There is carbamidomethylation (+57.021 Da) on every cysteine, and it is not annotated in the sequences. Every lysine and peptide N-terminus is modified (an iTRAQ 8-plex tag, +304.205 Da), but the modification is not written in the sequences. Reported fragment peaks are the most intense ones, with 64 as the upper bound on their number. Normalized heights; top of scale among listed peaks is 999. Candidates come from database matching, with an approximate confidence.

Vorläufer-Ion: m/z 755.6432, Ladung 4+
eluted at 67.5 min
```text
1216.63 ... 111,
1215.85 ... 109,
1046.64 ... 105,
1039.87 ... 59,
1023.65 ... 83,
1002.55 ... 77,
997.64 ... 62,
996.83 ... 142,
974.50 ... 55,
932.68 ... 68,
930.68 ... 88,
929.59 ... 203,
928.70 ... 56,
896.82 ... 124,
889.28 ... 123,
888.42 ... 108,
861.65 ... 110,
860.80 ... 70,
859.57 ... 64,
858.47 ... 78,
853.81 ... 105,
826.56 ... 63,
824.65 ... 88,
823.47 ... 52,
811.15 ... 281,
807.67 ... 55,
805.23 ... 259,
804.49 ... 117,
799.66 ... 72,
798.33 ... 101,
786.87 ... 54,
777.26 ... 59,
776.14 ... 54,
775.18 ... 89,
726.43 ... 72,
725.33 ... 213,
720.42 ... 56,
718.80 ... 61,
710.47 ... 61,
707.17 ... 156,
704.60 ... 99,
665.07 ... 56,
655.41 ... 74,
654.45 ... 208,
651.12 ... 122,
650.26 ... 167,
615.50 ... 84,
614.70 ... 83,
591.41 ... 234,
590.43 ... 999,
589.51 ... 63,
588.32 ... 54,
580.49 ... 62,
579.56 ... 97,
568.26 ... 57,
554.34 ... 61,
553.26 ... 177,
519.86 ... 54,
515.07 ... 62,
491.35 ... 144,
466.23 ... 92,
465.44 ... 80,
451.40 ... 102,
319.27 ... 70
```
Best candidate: SVVPGGGAVEAALSIYLENYATSM[+15.9949]GSR
Match confidence: 90%
Other contenders: n/a
Formula: C124[13C]7H211N34[15N]O44S | Calculated monoisotopic mass: 3018.5275 Da | Precursor error: +5.4 ppm | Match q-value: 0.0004 | Source protein: T-complex protein 1 subunit alpha (Tcp1, P28480) | Protein positions: 407-433 | Precursor neutral mass: 3018.544 Da
Fragment annotation: 590.43 is b3 | 591.41 is b3 13C | 725.33 is y7 | 654.45 is y6 | 929.59 is b8 | 553.26 is y5 | 707.17 is b13++ | 491.35 is b2 | 996.83 is y18++ | 896.82 is y16++ | 804.49 is y14++ | 1215.85 is y24++ | 888.42 is y8 | 704.60 is y12++ | 579.56 is b10++ | 466.23 is y4 | 930.68 is b8 13C | 465.44 is b8++ | 858.47 is b7 | 1002.55 is y9 | 655.41 is y6 13C | 319.27 is y3 | 554.34 is y5 13C

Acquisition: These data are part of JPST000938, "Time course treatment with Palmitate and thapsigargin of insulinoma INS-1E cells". Organism: Rattus rattus. Recorded for this sample: material: INS-1E insulinoma cells; strain: INS-1E. Digestion enzyme: trypsin. How were the spectra acquired? On LTQ Orbitrap Velos, using CID. Low-resolution MS/MS; allow 0.5 m/z on fragment masses.